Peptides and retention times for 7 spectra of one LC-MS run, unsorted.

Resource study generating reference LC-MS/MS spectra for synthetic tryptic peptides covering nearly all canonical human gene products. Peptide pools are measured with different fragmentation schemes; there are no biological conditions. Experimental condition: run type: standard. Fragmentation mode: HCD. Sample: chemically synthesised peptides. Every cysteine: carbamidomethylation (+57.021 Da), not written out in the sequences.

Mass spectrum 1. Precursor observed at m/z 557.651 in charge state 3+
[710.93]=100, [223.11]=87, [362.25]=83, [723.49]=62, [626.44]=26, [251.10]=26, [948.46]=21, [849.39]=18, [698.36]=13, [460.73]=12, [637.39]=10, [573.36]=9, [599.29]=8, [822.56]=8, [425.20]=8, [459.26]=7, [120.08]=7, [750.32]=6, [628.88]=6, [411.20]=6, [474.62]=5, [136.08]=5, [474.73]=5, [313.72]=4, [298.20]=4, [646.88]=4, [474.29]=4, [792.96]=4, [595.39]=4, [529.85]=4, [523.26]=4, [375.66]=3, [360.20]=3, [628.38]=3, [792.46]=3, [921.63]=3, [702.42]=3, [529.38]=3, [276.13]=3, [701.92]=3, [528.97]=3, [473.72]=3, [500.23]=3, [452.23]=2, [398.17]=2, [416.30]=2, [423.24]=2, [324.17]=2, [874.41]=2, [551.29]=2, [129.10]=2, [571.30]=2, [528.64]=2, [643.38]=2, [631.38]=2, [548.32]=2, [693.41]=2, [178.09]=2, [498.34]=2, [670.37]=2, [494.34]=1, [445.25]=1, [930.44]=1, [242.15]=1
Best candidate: SYFQSHVVPPLLRK
Est. probability: 99%
Runners-up: none
Peak labels: y(3) +LRK = 416.30; y(4) +L = 529.38; y(5) +P = 626.44; y(5)(2+) = 313.72; y(6) +P = 723.49; y(6)(2+) = 362.25; y(7) +V = 822.56; y(8) +V = 921.63; y(9)(2+) +H = 529.85; y(10)(2+) +S = 573.36; y(11)(2+) +Q = 637.39; y(12)(2+) +F = 710.93; y(12)(3+) = 474.29; y(13)(2+) +Y = 792.46; y(13)(3+) = 528.64; b(2) +SY = 251.10; b(3) +F = 398.17; b(6) +QSH = 750.32; b(6)(2+) = 375.66; b(7) +V = 849.39; b(7)(2+) = 425.20; b(8) +V = 948.46; b(8)(2+) = 474.73; b(9)(2+) +P = 523.26; y(1)-H2O = 129.10; y(11)-NH3(2+) = 628.88; y(12)-H2O(2+) = 701.92; b(8)-H2O = 930.44; a(2) = 223.11; internal FQ = 276.13; internal SHV = 324.17; internal SHVV = 423.24; internal QSHV = 452.23; internal FQSH = 500.23; immonium F = 120.08; immonium Y = 136.08; y(12)(3+) iso1 = 474.62; y(13)(3+) iso1 = 528.97; y(12)-H2O(2+) iso1 = 702.42; y(13)(2+) iso1 = 792.96
RT: 35.1 min

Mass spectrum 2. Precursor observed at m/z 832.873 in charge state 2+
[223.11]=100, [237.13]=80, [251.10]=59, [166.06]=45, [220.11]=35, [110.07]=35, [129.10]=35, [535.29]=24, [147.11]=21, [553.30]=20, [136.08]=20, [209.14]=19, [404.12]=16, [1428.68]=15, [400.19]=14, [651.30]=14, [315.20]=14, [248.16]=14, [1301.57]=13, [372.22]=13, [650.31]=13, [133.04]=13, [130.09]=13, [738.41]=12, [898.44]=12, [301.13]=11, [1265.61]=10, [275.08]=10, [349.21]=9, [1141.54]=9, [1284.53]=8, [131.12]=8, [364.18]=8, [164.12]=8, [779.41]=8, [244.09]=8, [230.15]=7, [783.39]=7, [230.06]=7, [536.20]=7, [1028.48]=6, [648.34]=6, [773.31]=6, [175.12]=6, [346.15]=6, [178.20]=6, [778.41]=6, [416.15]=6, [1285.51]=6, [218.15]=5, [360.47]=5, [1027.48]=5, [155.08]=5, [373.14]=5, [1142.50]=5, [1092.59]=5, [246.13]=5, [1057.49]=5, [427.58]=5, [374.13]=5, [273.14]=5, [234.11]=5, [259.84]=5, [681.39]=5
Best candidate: SYICNECGKGFTTK
Est. probability: 99%
Runners-up: none
Peak labels: y(1) +K = 147.11; y(2) +T = 248.16; y(3) +T = 349.21; y(5) +GF = 553.30; y(6) +K = 681.39; y(7) +G = 738.41; y(8) +C = 898.44; y(9) +E = 1027.48; y(10) +N = 1141.54; y(11) +C = 1301.57; b(2) +SY = 251.10; b(3) +I = 364.18; y(1)-H2O = 129.10; y(1)-NH3 = 130.09; y(2)-H2O = 230.15; y(5)-H2O = 535.29; y(11)-NH3 = 1284.53; a(2) = 223.11; internal CGK = 346.15; internal CNE = 404.12; immonium C(cam) = 133.04; immonium Y = 136.08
RT: 23.6 min

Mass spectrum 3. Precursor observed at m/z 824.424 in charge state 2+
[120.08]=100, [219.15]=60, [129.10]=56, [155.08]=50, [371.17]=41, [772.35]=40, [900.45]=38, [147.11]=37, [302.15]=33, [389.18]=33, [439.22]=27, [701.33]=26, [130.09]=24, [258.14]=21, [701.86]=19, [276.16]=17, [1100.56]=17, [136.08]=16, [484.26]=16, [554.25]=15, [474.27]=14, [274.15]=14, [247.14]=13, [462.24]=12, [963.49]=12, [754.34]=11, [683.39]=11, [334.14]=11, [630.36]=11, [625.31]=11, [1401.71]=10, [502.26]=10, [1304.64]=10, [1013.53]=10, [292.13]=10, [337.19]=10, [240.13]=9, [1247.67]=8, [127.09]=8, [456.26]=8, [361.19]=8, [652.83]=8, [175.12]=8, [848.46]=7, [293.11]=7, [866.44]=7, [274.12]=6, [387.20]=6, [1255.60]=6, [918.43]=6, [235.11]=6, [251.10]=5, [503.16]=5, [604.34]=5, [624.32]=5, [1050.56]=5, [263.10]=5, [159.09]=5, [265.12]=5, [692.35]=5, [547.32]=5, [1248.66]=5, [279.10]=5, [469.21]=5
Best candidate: VFPGFSIKAFDYEK
Est. probability: 99%
Runners-up: none
Peak labels: y(1) +K = 147.11; y(2) +E = 276.16; y(3) +Y = 439.22; y(4) +D = 554.25; y(5) +F = 701.33; y(6) +A = 772.35; y(7) +K = 900.45; y(8) +I = 1013.53; y(9) +S = 1100.56; y(10)(2+) +F = 624.32; y(11) +G = 1304.64; y(11)(2+) = 652.83; y(12) +P = 1401.71; b(2) +VF = 247.14; b(9)(2+) = 474.27; y(1)-H2O = 129.10; y(1)-NH3 = 130.09; y(2)-H2O = 258.14; y(6)-H2O = 754.34; y(12)-H2O(2+) = 692.35; a(2) = 219.15; internal PG-CO = 127.09; internal PG = 155.08; internal FS = 235.11; internal DY-CO = 251.10; internal FD = 263.10; internal GFS-H2O = 274.12; internal DY = 279.10; internal GFS = 292.13; internal FPG = 302.15; internal AFD = 334.14; internal PGFS = 389.18; internal KAFD = 462.24; internal PGFSI = 502.26; internal PGFSIK = 630.36; immonium F = 120.08; immonium Y = 136.08
RT: 46.4 min

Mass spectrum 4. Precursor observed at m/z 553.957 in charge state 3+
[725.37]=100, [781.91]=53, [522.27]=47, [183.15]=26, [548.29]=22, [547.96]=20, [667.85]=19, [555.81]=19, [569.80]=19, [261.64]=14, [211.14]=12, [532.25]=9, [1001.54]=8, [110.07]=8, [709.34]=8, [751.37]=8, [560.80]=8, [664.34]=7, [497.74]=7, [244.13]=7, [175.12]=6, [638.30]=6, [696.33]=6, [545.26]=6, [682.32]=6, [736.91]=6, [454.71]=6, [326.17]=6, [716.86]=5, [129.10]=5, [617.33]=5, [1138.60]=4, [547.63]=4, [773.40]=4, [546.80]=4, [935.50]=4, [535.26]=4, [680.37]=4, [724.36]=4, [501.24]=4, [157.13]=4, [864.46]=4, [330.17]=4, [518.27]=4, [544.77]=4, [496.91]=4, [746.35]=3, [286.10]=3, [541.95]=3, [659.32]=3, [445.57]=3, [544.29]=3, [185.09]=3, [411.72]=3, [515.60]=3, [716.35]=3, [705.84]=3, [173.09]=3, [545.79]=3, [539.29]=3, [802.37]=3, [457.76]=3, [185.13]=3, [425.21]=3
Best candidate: PLDTFRALSHPYSR
Est. probability: 99%
Runners-up: none
Peak labels: y(1) +R = 175.12; y(3) +YS = 425.21; y(4) +P = 522.27; y(4)(2+) = 261.64; y(5) +H = 659.32; y(5)(2+) = 330.17; y(6) +S = 746.35; y(10)(2+) = 617.33; y(11)(2+) +T = 667.85; y(11)(3+) = 445.57; y(12)(2+) +D = 725.37; y(13)(2+) +L = 781.91; b(2) +PL = 211.14; b(3) +D = 326.17; b(8)(2+) = 457.76; b(9) +S = 1001.54; b(10) +H = 1138.60; b(10)(2+) = 569.80; y(12)-H2O(2+) = 716.35; y(12)-NH3(2+) = 716.86; y(13)-NH3(2+) = 773.40; b(10)-H2O(2+) = 560.80; a(2) = 183.15; p-H2O(3+) = 547.96; p-NH3(3+) = 548.29; internal AL-CO = 157.13; internal AL = 185.13; immonium H = 110.07
RT: 31.9 min

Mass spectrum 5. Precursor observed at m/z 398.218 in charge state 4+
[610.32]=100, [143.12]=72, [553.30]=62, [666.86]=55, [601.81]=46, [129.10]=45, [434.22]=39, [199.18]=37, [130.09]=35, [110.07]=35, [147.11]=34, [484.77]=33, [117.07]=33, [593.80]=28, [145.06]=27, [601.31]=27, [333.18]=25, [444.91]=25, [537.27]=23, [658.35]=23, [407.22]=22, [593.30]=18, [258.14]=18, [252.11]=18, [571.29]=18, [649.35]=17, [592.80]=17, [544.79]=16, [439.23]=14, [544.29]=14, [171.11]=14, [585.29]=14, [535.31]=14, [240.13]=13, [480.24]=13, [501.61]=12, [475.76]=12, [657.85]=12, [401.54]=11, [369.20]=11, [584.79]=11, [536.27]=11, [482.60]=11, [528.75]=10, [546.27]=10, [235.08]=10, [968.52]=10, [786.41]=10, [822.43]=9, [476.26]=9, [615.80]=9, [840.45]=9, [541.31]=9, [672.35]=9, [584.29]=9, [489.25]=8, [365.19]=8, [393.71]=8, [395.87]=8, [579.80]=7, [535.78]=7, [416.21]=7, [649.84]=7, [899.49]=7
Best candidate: SGLINHQRIHTGEK
Est. probability: 99%
Runners-up: none
Peak labels: y(1) +K = 147.11; y(3) +GE = 333.18; y(4) +T = 434.22; y(5) +H = 571.29; y(8) +QRI = 968.52; y(8)(2+) = 484.77; y(9)(2+) +H = 553.30; y(9)(3+) = 369.20; y(10)(2+) +N = 610.32; y(10)(3+) = 407.22; y(11)(2+) +I = 666.86; y(11)(3+) = 444.91; y(12)(3+) +L = 482.60; y(13)(3+) +G = 501.61; b(2) +SG = 145.06; b(3) +L = 258.14; b(12)(2+) = 657.85; y(1)-H2O = 129.10; y(1)-NH3 = 130.09; y(4)-H2O = 416.21; y(8)-H2O(2+) = 475.76; y(8)-NH3(2+) = 476.26; y(9)-H2O(2+) = 544.29; y(9)-NH3(2+) = 544.79; y(10)-H2O(2+) = 601.31; y(10)-NH3(2+) = 601.81; y(11)-NH3(2+) = 658.35; b(3)-H2O = 240.13; a(2) = 117.07; p-H2O(4+) = 393.71; internal GL-CO = 143.12; internal GL = 171.11; internal NH = 252.11; internal INH = 365.19; internal HQRI = 535.31; internal NHQR = 536.27; immonium H = 110.07
RT: 14.3 min

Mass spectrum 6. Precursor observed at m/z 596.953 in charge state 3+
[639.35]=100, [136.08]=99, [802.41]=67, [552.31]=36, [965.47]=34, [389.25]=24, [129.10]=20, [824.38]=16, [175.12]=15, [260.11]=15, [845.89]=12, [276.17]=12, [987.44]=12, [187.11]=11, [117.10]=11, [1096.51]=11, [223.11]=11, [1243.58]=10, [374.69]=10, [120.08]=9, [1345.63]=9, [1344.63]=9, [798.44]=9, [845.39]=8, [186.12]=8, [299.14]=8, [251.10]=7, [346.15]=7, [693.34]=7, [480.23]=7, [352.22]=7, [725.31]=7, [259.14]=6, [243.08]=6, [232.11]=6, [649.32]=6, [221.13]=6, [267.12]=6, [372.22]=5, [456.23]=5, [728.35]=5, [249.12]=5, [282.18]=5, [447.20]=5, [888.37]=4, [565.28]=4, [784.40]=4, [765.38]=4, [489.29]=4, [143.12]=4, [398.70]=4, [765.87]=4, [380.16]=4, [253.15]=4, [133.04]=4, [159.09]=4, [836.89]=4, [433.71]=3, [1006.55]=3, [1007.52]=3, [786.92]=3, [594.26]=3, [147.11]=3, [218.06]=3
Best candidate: VCGKTFMYYSYLTR
Est. probability: 99%
Runners-up: none
Peak labels: y(1) +R = 175.12; y(2) +T = 276.17; y(3) +L = 389.25; y(4) +Y = 552.31; y(5) +S = 639.35; y(6) +Y = 802.41; y(7) +Y = 965.47; y(8) +M = 1096.51; y(9) +F = 1243.58; y(10) +T = 1344.63; y(12)(2+) +GK = 765.38; y(13)(2+) +C = 845.39; b(2) +VC = 260.11; b(6) = 693.34; b(7) +M = 824.38; b(8) +Y = 987.44; y(2)-NH3 = 259.14; y(3)-NH3 = 372.22; y(3)-H2O(2+) = 186.12; y(6)-H2O = 784.40; y(11)-NH3(2+) = 728.35; a(2) = 232.11; internal CG = 218.06; internal TF-CO = 221.13; internal YS-CO = 223.11; internal TF = 249.12; internal YS = 251.10; internal CGK = 346.15; internal TFM = 380.16; internal CGKT = 447.20; immonium F = 120.08; immonium C(cam) = 133.04; immonium Y = 136.08; y(13)(2+) iso1 = 845.89; y(10) iso1 = 1345.63
RT: 39.1 min

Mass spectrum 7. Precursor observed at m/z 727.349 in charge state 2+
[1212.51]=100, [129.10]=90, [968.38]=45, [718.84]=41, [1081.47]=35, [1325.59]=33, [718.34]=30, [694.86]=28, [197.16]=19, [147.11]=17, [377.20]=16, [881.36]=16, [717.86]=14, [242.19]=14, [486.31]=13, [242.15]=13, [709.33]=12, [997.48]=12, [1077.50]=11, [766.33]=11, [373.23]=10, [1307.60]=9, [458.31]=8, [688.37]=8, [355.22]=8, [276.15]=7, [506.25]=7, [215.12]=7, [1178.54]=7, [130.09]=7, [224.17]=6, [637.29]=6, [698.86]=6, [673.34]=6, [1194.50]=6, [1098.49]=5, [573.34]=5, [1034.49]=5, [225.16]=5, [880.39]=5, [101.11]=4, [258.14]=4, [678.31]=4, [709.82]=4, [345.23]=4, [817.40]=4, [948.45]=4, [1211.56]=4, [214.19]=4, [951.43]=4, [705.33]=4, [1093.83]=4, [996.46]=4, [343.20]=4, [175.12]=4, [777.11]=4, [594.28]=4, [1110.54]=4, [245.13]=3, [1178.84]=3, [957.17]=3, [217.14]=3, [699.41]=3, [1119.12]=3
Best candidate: KIMLSDEMETEK
Est. probability: 99%
Runners-up: none
Peak labels: y(1) +K = 147.11; y(2) +E = 276.15; y(3) +T = 377.20; y(4) +E = 506.25; y(5) +M = 637.29; y(6) +E = 766.33; y(7) +D = 881.36; y(8) +S = 968.38; y(9) +L = 1081.47; y(10) +M = 1212.51; y(11) +I = 1325.59; b(2) +KI = 242.19; b(3) +M = 373.23; b(4) +L = 486.31; b(5) +S = 573.34; b(6) +D = 688.37; b(7) +E = 817.40; b(8) +M = 948.45; b(9) +E = 1077.50; b(10) +T = 1178.54; b(11) +E = 1307.60; y(1)-H2O = 129.10; y(1)-NH3 = 130.09; y(2)-H2O = 258.14; y(10)-H2O = 1194.50; b(2)-H2O = 224.17; b(2)-NH3 = 225.16; b(3)-H2O = 355.22; a(1) = 101.11; a(2) = 214.19; a(3) = 345.23; p-H2O(2+) = 718.34; p-NH3(2+) = 718.84; internal IM-CO = 217.14; internal IM = 245.13
RT: 28.2 min